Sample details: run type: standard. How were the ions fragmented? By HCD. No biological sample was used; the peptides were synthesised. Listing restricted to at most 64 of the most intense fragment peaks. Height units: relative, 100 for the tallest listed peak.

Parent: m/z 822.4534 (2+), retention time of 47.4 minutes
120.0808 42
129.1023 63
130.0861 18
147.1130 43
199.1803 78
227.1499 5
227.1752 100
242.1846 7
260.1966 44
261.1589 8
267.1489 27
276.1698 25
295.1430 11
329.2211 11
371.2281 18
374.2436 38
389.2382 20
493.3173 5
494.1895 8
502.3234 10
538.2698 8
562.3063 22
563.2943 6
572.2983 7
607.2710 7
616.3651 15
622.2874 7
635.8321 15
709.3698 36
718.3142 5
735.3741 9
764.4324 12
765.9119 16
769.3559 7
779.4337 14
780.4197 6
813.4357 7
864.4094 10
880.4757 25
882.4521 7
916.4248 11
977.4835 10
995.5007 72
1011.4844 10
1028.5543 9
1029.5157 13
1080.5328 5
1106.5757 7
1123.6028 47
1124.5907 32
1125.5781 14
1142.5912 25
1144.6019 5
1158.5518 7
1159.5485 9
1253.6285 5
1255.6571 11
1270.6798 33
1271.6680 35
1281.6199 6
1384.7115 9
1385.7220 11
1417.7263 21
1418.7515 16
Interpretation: LLFFKDTYNIEIK (secure, 99%)
PTMs: none
Monoisotopic mass: 1642.8970 Da
Precursor mass error: -2.9 ppm
Matched intensity: 81%
Measured neutral mass: 1642.892 Da
Order not shown by the fragments: none
Fragment matches:
mz,ion
120.0808,immonium F
129.1023,y1-H2O
130.0861,y1-NH3
147.1130,y1
199.1803,a2
227.1752,b2
242.1846,y2-H2O
260.1966,y2
261.1589,LF internal
267.1489,FF-CO internal
276.1698,FK internal
295.1430,FF internal
371.2281,y3-H2O
374.2436,b3
389.2382,y3
494.1895,DTYN internal
502.3234,y4
562.3063,y9^2
616.3651,y5
635.8321,y10^2
709.3698,y11^2
764.4324,b6
765.9119,y12^2
779.4337,y6
880.4757,y7
977.4835,y8-H2O
995.5007,y8
1028.5543,b8
1106.5757,y9-NH3
1123.6028,y9
1124.5907,b9-H2O
1142.5912,b9
1253.6285,y10-NH3
1255.6571,b10
1270.6798,y10
1384.7115,b11
1385.7220,b11 M+1
1417.7263,y11